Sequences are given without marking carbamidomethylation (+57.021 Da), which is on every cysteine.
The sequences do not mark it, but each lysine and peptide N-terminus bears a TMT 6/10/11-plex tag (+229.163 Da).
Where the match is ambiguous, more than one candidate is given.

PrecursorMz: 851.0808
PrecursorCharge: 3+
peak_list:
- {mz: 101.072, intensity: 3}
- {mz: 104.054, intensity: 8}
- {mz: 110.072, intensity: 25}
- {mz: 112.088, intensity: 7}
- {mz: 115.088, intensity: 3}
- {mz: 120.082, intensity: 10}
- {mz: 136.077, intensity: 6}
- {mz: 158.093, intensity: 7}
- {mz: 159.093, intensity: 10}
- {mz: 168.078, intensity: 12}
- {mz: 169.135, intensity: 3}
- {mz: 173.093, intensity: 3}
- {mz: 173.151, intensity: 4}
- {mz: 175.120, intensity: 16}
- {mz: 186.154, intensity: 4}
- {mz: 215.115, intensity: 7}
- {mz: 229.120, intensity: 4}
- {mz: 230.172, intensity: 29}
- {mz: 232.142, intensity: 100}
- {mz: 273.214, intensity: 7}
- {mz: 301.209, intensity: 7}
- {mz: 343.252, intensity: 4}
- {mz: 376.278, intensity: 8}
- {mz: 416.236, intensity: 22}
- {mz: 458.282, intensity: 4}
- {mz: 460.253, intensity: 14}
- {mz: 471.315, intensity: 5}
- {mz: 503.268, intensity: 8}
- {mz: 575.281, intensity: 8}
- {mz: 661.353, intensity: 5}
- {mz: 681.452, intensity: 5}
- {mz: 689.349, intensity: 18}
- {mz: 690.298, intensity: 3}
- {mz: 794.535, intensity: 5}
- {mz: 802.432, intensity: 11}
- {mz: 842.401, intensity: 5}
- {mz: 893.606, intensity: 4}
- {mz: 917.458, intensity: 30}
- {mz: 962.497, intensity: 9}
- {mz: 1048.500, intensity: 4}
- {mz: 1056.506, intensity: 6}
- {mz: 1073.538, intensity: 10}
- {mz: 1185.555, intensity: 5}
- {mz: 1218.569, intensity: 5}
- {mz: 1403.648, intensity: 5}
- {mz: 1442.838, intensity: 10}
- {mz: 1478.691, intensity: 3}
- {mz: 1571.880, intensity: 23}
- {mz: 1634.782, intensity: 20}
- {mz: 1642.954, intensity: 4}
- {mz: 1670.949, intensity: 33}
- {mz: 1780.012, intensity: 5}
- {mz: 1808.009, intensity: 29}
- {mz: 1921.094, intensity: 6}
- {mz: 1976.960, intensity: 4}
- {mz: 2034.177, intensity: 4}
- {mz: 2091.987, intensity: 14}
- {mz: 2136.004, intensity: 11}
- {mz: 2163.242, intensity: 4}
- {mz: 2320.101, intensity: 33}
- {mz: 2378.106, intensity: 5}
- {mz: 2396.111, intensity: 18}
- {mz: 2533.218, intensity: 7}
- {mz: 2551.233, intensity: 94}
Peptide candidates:
1) ADSWIDMSTLEGAVRDDLDGR (high, 99%)
Elemental formula: C104[13C]4H172N29[15N]O39S | Monoisotopic mass: 2550.2223 Da | Precursor error: -0.7 ppm | Share of listed intensity explained: 66% | Bonds covered: 13 of 20 | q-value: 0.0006 | From protein: Glutamine--tRNA ligase (glnS, Q0K808) | Protein positions: 350-370
Peak identities:
Imm-M: 104.054
Imm-R-NH3: 112.088
y1-NH3: 158.093
Imm-W: 159.093
y1: 175.120
y2-NH3: 215.115
internal ID: 229.120
whole tag: 230.172
y2: 232.142
a1: 273.214
b1: 301.209
b2: 416.236
y4: 460.253
b3: 503.268
y5: 575.281
a4: 661.353
b4: 689.349
y6: 690.298
b5: 802.432
b6: 917.458
b7: 1048.500
y10-NH3: 1056.506
y10: 1073.538
y11-NH3: 1185.555
b9-H2O: 1218.569
b11: 1478.691
y15: 1634.782
b16: 1976.960
b17: 2091.987
y19: 2136.004
b19: 2320.101
precursor: 2551.233

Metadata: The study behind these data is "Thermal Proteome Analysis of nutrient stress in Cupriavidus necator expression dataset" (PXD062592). The sample was prepared from Cupriavidus necator H16. Experimental condition: strain: H16; material: cells. Cleaved with trypsin. Mass spectrometer used: Q Exactive. Peaks come from MaxQuant's processed lists, in which most multiply charged fragments are given as 1+.